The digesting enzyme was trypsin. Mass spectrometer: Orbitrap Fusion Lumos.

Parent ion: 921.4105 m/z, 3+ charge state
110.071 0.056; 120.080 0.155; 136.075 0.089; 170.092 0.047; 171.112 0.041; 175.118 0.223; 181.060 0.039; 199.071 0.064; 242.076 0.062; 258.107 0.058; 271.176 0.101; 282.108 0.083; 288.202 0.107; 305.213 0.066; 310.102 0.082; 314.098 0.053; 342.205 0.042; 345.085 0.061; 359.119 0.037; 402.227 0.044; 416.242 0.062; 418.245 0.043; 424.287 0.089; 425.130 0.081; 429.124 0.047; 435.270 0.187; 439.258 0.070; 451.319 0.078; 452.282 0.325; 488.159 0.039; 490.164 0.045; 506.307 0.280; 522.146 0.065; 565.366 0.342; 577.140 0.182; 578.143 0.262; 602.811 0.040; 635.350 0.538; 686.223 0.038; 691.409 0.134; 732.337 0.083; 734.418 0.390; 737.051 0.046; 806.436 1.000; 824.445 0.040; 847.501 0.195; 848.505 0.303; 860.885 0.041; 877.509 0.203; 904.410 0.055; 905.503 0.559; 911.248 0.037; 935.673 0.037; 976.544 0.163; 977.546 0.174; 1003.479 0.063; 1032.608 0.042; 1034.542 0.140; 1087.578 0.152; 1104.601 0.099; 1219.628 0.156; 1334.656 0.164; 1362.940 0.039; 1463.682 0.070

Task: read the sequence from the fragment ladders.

The precursor is at m/z 921.4105, its charge is 3+, and its neutral mass is 2761.210 Da.

y ladder, starting at 19.018 for water plus a proton, read from the C-terminus:
y1 175.118: +156.100 = R
y2 288.202: +113.084 = L/I
y3 435.270: +147.068 = F
y4 506.307: +71.037 = A
y5 635.350: +129.043 = E
y6 734.418: +99.068 = V
y7 847.501: +113.083 = L/I
y8 976.544: +129.043 = E
y9 1104.601: +128.057 = Q
y10 1219.628: +115.027 = D
y11 1334.656: +115.028 = D
Last y -> MH+ (whole peptide): 1427.56 = residues not identified by this step

Start at 1.007 (a proton) and follow the b series from the N-terminus:
b1 452.282: +451.275 = F with the terminal +304.21
b2 565.366: +113.084 = L/I
b? 904.410: +339.044 = residues not identified by this step
b? 1003.479: +99.069 = V

Across the two ladders, b 1003.479 to the complement of y 1334.656: 425.09 = residues not identified by this step

These singly charged ions give only part of the sequence: (+304.21)-FL[339.044]V[425.09]DDQELVEAFLR. Each L may be isoleucine.

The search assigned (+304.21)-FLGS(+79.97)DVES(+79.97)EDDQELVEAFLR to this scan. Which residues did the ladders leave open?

339.044 Da is GS(+79.97)D, whose residues add up to 339.047.
425.09 Da is ES(+79.97)E, whose residues add up to 425.084.
The whole peptide comes to 2761.210 Da, against 2761.210 measured.

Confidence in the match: 0.99
Marked peaks:
| m/z | ion |
|---|---|
| 175.118 | y(1)+ |
| 288.202 | y(2)+ |
| 435.270 | y(3)+ |
| 506.307 | y(4)+ |
| 635.350 | y(5)+ |
| 734.418 | y(6)+ |
| 847.501 | y(7)+ |
| 976.544 | y(8)+ |
| 1104.601 | y(9)+ |
| 1219.628 | y(10)+ |
| 1334.656 | y(11)+ |
| 452.282 | b(1)+ |
| 565.366 | b(2)+ |
| 904.410 | b(5)+ |
| 1003.479 | b(6)+ |
| 271.176 | y(2)-NH3+ |
| 418.245 | y(3)-NH3+ |
| 1087.578 | y(9)-NH3+ |
| 691.409 | b(4)-H3PO4+ |
| 806.436 | b(5)-H3PO4+ |
| 905.503 | b(6)-H3PO4+ |
| 1034.542 | b(7)-H3PO4+ |
| 424.287 | a(1)+ |
| 171.112 | int. LG |
| 258.107 | int. QE |
| 359.119 | int. DDQ |
| 488.159 | int. EDDQ |
| 120.080 | F immonium |
| 305.213 | whole tag |
| 977.546 | y(8)+ 13C |